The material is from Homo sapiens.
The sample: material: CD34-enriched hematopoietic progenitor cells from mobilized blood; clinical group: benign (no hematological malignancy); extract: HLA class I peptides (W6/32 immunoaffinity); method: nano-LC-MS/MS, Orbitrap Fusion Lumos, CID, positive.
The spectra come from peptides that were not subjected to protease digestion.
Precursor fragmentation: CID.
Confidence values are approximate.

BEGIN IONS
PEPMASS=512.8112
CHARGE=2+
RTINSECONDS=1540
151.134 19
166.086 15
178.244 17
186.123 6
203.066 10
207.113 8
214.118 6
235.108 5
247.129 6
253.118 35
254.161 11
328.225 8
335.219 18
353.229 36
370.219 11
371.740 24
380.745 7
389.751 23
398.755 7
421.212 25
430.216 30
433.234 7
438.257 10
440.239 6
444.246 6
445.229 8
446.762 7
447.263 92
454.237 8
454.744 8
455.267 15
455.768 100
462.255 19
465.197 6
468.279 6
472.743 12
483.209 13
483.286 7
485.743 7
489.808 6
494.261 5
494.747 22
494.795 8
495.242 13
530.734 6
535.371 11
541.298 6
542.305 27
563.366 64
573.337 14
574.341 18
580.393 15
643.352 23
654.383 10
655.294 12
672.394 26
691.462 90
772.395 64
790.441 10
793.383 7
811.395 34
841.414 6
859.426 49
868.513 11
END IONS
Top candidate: RPVPIKSDL
Estimated confidence: confident
Other contenders: -
Formula: C46H81N13O13
Calculated monoisotopic mass: 1023.6077 Da
Matched intensity: 37%
Backbone bonds with an ion: 7 of 8
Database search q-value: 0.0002
Observed mass: 1023.608 Da
What each peak is: 247.13 y2, 254.16 b2, 335.22 b3-H2O, 353.23 b3, 380.75 b7-H2O 2+, 389.75 b7 2+, 438.26 b8-H2O 2+, 444.25 y4-H2O, 445.23 y4-NH3, 447.26 b8 2+, 462.26 y4, 535.37 a5, 541.30 internal-PIKSD, 563.37 b5, 654.38 y6-H2O, 672.39 y6, 691.46 b6, 868.51 y8
Likely also present: NVRTATESF (2+), giving 166.09 y1, 214.12 b2, 253.12 y2, 370.22 b3, 483.21 y4, 542.31 b5, 643.35 b6, 655.29 y6, 772.40 b7, 811.40 y7, 859.43 b8